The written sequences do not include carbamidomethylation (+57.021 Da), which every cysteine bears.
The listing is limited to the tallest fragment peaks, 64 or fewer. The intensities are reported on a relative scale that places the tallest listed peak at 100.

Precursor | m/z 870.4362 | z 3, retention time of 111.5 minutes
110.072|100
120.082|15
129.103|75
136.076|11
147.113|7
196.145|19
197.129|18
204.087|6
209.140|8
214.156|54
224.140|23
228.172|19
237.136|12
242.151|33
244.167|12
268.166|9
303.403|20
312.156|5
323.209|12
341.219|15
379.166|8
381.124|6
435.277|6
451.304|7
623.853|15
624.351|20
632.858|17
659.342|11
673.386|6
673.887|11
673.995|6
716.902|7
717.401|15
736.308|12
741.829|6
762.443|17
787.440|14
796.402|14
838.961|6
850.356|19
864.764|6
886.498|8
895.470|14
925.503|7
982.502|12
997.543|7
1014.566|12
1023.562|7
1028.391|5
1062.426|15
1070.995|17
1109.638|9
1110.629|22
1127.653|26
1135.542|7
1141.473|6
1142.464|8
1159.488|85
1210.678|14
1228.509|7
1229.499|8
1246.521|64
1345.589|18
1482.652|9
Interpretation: QIVKPDVSFIHVSPPDNHGYCSL (very strong, 99%)
Chemical formula: C117H177N31O35S
Theoretical neutral mass: 2608.2744 Da
Precursor error: +4.7 ppm
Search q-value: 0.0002
Protein match: GM14349p (anon-WO0153538.36, Q9VAC1)
Organism: Drosophila melanogaster
Cleavage: one end was not made by the enzyme
Stretches of unproven order: Q1-I2, P5-F9, P15-D16, H18-Y20, C21-L23
Explained peaks: 379.17 y3 | 736.31 y6 | 850.36 y7 | 1062.43 y9 | 1159.49 y10 | 1246.52 y11 | 1345.59 y12 | 1482.65 y13 | 741.83 y13++ | 1071.00 y19++ | 242.15 b2 | 341.22 b3 | 1014.57 b9 | 1127.65 b10 | 632.86 b11++ | 1141.47 y10-H2O | 1142.46 y10-NH3 | 1228.51 y11-H2O | 1229.50 y11-NH3 | 224.14 b2-H2O | 323.21 b3-H2O | 451.30 b4-H2O | 997.54 b9-NH3 | 1109.64 b10-H2O | 1110.63 b10-NH3 | 623.85 b11-H2O++ | 624.35 b11-NH3++ | 673.39 b12-H2O++ | 716.90 b13-H2O++ | 717.40 b13-NH3++ | 214.16 a2 | 864.76 precursor-NH3+++ | 209.14 int(HV-CO) | 228.17 int(VK) | 237.14 int(HV) | 312.16 int(PDV) | 381.12 int(GYC) | 659.34 int(PDVSFI) | 110.07 immonium H | 120.08 immonium F | 136.08 immonium Y

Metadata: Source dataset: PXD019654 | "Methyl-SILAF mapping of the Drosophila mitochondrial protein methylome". The biological material was derived from Drosophila melanogaster. The digesting enzyme was trypsin. Ion dissociation was performed by HCD.